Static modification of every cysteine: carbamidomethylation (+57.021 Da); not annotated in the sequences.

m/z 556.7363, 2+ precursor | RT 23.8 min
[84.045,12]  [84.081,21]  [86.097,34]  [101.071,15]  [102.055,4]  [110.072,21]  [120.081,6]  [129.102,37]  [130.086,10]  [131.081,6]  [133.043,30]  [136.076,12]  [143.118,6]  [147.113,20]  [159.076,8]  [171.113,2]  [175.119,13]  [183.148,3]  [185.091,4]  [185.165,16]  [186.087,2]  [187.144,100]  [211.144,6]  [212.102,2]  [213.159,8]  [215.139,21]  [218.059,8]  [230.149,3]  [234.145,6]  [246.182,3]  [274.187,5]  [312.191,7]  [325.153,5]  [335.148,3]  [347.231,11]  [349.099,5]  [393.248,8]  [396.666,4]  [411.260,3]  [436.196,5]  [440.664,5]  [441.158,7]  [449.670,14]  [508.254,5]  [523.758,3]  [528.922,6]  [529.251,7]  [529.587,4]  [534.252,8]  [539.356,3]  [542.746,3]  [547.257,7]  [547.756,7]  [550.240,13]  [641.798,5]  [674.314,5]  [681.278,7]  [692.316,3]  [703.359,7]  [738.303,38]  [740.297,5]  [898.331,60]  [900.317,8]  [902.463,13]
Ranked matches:
1. TLCGMNTCR (99%)
PTMs: only the fixed ones | Mass error: +0.7 ppm | Backbone bonds with an ion: 7 of 8 | Residues whose order the peaks leave open: T1-L2
Annotated peaks:
[84.045,12](?)  [84.081,21](?)  [86.097,34](immonium L/I)  [101.071,15](?)  [102.055,4](?)  [110.072,21](?)  [120.081,6](?)  [129.102,37](?)  [130.086,10](?)  [131.081,6](?)  [133.043,30](immonium C(cam))  [136.076,12](?)  [143.118,6](?)  [147.113,20](?)  [159.076,8](?)  [171.113,2](?)  [175.119,13](y1)  [183.148,3](?)  [185.091,4](?)  [185.165,16](?)  [186.087,2](?)  [187.144,100](a2)  [211.144,6](?)  [212.102,2](?)  [213.159,8](?)  [215.139,21](b2)  [218.059,8](CG internal)  [230.149,3](?)  [234.145,6](?)  [246.182,3](?)  [274.187,5](?)  [312.191,7](?)  [325.153,5](?)  [335.148,3](y2)  [347.231,11](?)  [349.099,5](CGM internal)  [393.248,8](?)  [396.666,4](?)  [411.260,3](?)  [436.196,5](y3)  [440.664,5](y7-H2O^2+)  [441.158,7](y7-NH3^2+)  [449.670,14](y7^2+)  [508.254,5](?)  [523.758,3](?)  [528.922,6](?)  [529.251,7](?)  [529.587,4](?)  [534.252,8](?)  [539.356,3](?)  [542.746,3](?)  [547.257,7](?)  [547.756,7](?)  [550.240,13](y4)  [641.798,5](?)  [674.314,5](?)  [681.278,7](y5)  [692.316,3](?)  [703.359,7](?)  [738.303,38](y6)  [740.297,5](?)  [898.331,60](y7)  [900.317,8](?)  [902.463,13](?)

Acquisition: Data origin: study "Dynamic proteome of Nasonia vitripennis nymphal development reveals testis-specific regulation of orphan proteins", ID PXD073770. Species: Nasonia vitripennis. The digesting enzyme was trypsin. Which instrument? Q Exactive HF.